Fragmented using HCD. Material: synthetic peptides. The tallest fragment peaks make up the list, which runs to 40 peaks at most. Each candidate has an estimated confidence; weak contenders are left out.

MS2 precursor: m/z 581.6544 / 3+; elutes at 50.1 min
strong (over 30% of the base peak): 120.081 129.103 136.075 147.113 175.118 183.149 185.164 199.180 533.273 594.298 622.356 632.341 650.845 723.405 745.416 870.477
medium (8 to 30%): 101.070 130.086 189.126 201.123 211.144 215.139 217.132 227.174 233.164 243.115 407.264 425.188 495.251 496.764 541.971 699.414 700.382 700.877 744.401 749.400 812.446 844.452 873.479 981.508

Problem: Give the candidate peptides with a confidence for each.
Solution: KEQFVIQFTSQFLK (firm, 99%)

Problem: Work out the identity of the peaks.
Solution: 147.113 = y1; 407.264 = y3; 622.356 = y5; 723.405 = y6; 870.477 = y7; 533.273 = b4; 632.341 = b5; 745.416 = b6; 873.479 = b7; 129.103 = y1-H2O; 130.086 = y1-NH3; 981.508 = y8-NH3; 101.070 = imm. Q; 120.081 = imm. F